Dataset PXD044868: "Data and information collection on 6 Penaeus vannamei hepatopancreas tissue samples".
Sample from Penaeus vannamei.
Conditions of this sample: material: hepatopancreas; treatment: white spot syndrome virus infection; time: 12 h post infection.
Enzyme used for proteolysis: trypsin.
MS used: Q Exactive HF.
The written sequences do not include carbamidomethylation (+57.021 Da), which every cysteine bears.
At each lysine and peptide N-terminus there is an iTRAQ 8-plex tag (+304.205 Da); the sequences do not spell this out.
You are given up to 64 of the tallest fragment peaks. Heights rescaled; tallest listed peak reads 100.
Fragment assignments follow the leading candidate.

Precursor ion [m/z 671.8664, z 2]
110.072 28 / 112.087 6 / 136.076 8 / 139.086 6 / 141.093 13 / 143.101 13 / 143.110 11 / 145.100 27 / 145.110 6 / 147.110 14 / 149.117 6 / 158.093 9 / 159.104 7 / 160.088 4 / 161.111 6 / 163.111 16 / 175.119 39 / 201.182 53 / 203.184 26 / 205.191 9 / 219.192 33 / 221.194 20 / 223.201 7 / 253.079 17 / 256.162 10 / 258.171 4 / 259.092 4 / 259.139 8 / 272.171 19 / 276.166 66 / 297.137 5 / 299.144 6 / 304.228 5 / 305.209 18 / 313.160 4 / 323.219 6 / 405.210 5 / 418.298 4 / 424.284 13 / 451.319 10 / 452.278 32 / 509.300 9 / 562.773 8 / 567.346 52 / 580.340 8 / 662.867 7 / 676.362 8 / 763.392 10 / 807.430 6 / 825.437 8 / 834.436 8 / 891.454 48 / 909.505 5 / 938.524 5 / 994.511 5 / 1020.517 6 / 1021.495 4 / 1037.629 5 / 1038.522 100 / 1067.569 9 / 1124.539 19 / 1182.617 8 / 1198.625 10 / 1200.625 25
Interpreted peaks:
y1+	175.119
y2+	276.166
y3+	405.210
y6+	676.362
y7+	763.392
y8+	834.436
y9+	891.454
b1+	452.278
b2+	509.300
b3+	580.340
b6+	825.437
b7+	938.524
b8+	1067.569
y1-NH3+	158.093
y2-NH3+	259.139
b6-H2O+	807.430
a1+	424.284
precursor-H2O++	662.867
R-NH3 immonium	112.087
Top hit: FGASGTIETR [very high, 99%]
Modifications: only the fixed ones
Elemental formula: C51[13C]7H95N16[15N]O19
Calculated monoisotopic mass: 1341.7195 Da
Mass error: -1.0 ppm
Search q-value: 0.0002
Neutral mass: 1341.718 Da